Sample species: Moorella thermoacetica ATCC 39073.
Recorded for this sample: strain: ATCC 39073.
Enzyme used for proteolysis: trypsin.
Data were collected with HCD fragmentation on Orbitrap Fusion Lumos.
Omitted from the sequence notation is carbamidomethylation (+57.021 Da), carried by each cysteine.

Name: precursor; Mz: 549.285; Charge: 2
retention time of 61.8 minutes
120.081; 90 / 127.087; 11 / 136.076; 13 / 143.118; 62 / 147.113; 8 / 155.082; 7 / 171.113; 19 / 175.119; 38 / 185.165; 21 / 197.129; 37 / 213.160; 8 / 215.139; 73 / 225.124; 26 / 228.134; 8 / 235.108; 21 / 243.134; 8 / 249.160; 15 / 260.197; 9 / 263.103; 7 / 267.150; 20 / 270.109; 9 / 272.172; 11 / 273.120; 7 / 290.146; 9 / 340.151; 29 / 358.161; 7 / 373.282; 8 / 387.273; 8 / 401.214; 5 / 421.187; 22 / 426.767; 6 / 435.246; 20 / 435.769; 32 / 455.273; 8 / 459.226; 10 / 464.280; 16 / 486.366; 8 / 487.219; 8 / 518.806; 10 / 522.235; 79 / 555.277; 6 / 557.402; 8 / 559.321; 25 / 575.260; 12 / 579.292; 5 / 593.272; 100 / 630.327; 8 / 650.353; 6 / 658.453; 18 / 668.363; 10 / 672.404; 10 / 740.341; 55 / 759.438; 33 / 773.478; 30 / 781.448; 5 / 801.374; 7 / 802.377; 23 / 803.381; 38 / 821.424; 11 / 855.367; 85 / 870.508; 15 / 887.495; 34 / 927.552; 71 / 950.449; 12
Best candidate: YIELGNFGGK, 85%
PTMs: none | Formula: C51H76N12O15 | Neutral mass: 1096.555 Da
Interpreted peaks:
120.081: imm F
249.160: a2
136.076: imm Y
821.424: y8
290.146: y6++
147.113: y1
579.292: y6
Probably mixed in: AVGPDTALLLK, 2+, precursor 549.33. Ions: b2 171.113, b3 228.134, y2 260.197, y3 373.282, y4 486.366, y5 557.402, y6 658.453, y7 773.478, y9 927.552